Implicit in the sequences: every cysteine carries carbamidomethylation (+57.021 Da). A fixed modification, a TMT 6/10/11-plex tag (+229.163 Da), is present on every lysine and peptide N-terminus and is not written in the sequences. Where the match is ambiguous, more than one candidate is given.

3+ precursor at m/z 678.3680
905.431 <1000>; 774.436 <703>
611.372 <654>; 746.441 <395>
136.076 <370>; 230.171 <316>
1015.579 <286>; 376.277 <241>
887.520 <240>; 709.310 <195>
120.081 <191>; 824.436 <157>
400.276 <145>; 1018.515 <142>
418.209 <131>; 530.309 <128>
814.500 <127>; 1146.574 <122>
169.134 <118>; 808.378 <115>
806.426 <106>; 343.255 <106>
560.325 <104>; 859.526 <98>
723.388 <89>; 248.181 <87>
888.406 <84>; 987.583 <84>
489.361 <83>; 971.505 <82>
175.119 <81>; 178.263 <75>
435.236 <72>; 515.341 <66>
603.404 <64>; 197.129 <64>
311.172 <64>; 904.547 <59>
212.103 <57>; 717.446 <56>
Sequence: LGPNYLQIPVNCPYR
Assignment confidence: 0.99
Close rivals: n/a
Chemical formula: C90[13C]4H146N23[15N]O24S
Precursor error: +2.7 ppm
Residues whose order the peaks leave open: P3-N4, N11-C12, P13-Y14
Labelled peaks:
175.119 → y1
435.236 → y3
709.310 → y5
808.378 → y6
905.431 → y7
1018.515 → y8
1146.574 → y9
343.255 → b1
400.276 → b2
611.372 → b4
774.436 → b5
887.520 → b6
1015.579 → b7
418.209 → y3-NH3
888.406 → y7-NH3
746.441 → a5
859.526 → a6
987.583 → a7
169.134 → PV-CO internal
197.129 → PV internal
212.103 → PN internal
311.172 → PVN internal
136.076 → immonium Y
230.171 → tag ion
Likely interfering peptide: TGTAYTFFTPNNIK, charge 3, m/z 678.38; its peaks: y1 376.277, y2 489.361, b4 560.325, y3 603.404, y4 717.446, b5 723.388, y5 814.500, b6 824.436, b7 971.505

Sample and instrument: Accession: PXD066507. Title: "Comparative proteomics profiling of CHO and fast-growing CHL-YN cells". Sample: Cricetulus griseus. Sample details: tmt channels: CHO-K1-IgG cells, CHL-YN-IgG cells, lung tissue (triplicates); fraction: 24. Digestion of the proteins employed trypsin. Data were collected with HCD fragmentation on Orbitrap Fusion Lumos.